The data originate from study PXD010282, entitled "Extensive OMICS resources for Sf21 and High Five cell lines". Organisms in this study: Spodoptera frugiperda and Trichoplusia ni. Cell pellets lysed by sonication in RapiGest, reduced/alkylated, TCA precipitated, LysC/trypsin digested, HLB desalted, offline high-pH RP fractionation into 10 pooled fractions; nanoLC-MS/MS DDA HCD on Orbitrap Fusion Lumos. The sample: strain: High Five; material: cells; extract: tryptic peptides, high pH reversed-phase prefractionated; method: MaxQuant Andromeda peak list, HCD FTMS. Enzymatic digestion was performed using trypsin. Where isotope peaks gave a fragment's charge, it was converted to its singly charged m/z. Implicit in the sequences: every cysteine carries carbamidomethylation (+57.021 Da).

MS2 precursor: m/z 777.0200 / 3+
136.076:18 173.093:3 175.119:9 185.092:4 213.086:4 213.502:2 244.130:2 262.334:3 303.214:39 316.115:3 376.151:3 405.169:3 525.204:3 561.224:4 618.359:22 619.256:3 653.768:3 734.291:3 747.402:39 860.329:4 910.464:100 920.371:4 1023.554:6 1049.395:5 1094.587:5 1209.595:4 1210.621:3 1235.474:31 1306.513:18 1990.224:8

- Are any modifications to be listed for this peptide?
  No modification to report.

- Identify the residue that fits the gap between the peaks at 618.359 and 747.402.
  The match is glutamate (E): gap 129.043, residue mass 129.043.

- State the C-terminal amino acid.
  Arginine [R].

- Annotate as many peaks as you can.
  175.119 is y1 | 303.214 is y2 | 618.359 is y5 | 747.402 is y6 | 910.464 is y7 | 1023.554 is y8 | 1094.587 is y9 | 1209.595 is y10 | 213.086 is b2 | 376.151 is b3 | 734.291 is b6 | 920.371 is b8 | 1049.395 is b9 | 525.204 is b9²⁺ | 1235.474 is b11 | 1306.513 is b12 | 653.768 is b12²⁺ | 185.092 is a2 | 244.130 is internal DK | 316.115 is internal DAE | 136.076 is imm. Y

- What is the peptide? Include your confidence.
  DPYDKDDAEADAIYESIDKR
Match probability: 0.99